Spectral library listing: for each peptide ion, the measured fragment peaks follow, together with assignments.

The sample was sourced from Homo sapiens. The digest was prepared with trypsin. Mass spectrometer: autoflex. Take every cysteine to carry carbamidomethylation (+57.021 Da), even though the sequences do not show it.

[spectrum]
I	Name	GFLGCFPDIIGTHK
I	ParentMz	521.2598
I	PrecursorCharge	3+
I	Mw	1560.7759
 mass/charge           RA   assignment
    1187.576         2.58          y10
    1027.551        27.71           y9
     962.431         2.74
     896.385         2.49
     880.482       100.00           y8
     878.374         2.93
     862.479         6.52       y8-H2O
     861.393         2.31
     783.432        23.41           y7
     765.424         4.92       y7-H2O
     752.398         2.70
     734.382        18.04
     716.362         5.78
     690.285         8.34
     682.299         5.17           b6
     679.843         6.10 y12^2+ isotope
     679.347         5.44       y12^2+
     670.412         8.92
     668.402        17.30           y6
     654.296         4.21
     635.253         2.60
     634.268         3.13
     622.807        19.10       y11^2+
     608.269         3.32
     595.302         3.49
     594.300         3.47       y10^2+
     559.294         3.07
     555.323        44.87           y5
     547.267         2.58
     540.787         3.00
     537.316        11.07       y5-H2O
     514.780         6.20
     514.282         2.35        y9^2+
     507.283         2.81
     507.244         2.33
     484.234         4.10
     474.181         2.28
     468.284         2.61
     450.211         8.21
     442.238        30.47           y4
     441.244         9.45
     440.748        24.58        y8^2+
     424.223         3.13       y4-H2O
     416.160         2.60
     404.153         2.67
     393.179         2.67
     387.199         5.60
     385.215         3.79           y3
     365.123         4.48
     359.203         2.67
     338.134         2.49
     331.140        17.85 internal-LGC
     303.145         7.17
     296.139         3.71
     284.171         3.39           y2
     280.162         3.64
     280.106         8.81
     241.136         3.25
     233.164         4.03
     219.040         2.83
     218.056         3.07
     217.097         3.49
     211.118         2.81
     201.030         4.61
Match probability: 0.99

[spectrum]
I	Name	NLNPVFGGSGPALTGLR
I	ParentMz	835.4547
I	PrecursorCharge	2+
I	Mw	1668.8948
 mass/charge           RA   assignment
    1328.730        59.83          y14
    1259.595         7.10
    1132.613        56.76          y12
    1087.497         6.14
    1061.611         7.92
    1025.493         6.50
     990.482         8.06
     988.520         6.34
     985.540        70.42          y11
     928.519        26.65          y10
     912.426         9.31
     886.439        10.04           b9
     871.499        17.00           y9
     860.425        21.25
     828.434         6.80
     827.952         8.35
     827.886        14.00
     827.451         5.91
     826.934        26.31 precursor-NH3^2+
     813.355        21.82
     803.323         6.57
     799.406         9.51           b8
     784.468        29.38           y8
     784.421        12.77
     783.464         6.87
     772.400         7.99
     757.306         5.94
     742.389         8.42           b7
     727.448        15.35           y7
     723.387         7.92
     721.893        65.18       y15^2+
     706.335         7.36
     699.337        12.25
     687.321         7.49
     685.368        19.25           b6
     684.314        26.18
     668.341         8.06       b6-NH3
     666.665        15.08
     664.869       100.00       y14^2+
     656.359        14.49   y14-NH3^2+
     648.278        12.08
     632.305         6.24
     613.310         7.76
     563.289         6.14
     559.355        11.42           y5
     539.289         7.73
     538.296        26.61           b5
     528.220         5.74
     514.275         6.40
     501.210         7.26
     494.246         5.68
     476.730         5.94
     458.236        13.47 internal-NPVF
     446.274        16.61           y4
     439.237         9.08           b4
     422.202         7.86       b4-NH3
     416.172         6.14
     414.175         8.45
     345.226        18.72           y3
     342.174        36.99           b3
     293.159         7.46
     252.098         6.64
     228.131        16.01           b2
     227.112         7.30
Match probability: 0.99